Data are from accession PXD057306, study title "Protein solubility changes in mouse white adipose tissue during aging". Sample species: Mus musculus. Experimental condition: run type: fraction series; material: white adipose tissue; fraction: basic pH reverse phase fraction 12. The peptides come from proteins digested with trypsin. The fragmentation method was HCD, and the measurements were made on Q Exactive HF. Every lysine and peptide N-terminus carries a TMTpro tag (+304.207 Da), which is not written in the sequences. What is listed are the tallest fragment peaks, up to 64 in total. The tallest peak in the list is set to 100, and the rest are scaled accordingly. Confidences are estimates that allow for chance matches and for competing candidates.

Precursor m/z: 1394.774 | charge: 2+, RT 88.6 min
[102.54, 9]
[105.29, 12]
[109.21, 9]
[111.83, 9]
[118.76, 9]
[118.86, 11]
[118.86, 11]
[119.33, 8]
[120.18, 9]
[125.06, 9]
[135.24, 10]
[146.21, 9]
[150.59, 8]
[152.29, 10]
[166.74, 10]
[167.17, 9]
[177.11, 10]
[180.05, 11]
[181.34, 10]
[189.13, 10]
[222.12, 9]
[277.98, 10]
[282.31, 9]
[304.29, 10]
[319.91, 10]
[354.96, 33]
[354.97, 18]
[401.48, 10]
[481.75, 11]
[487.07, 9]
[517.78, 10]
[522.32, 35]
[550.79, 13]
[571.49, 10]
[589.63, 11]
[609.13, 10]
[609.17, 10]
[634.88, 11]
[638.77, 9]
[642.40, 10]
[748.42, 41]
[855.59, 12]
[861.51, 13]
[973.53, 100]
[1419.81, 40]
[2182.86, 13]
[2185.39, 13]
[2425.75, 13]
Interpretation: TDQVIQSLIALVNDPEPEHPLR
Confidence: 45%
Ions assigned:
m/z 522.32: y4
m/z 748.42: b4
m/z 861.51: b5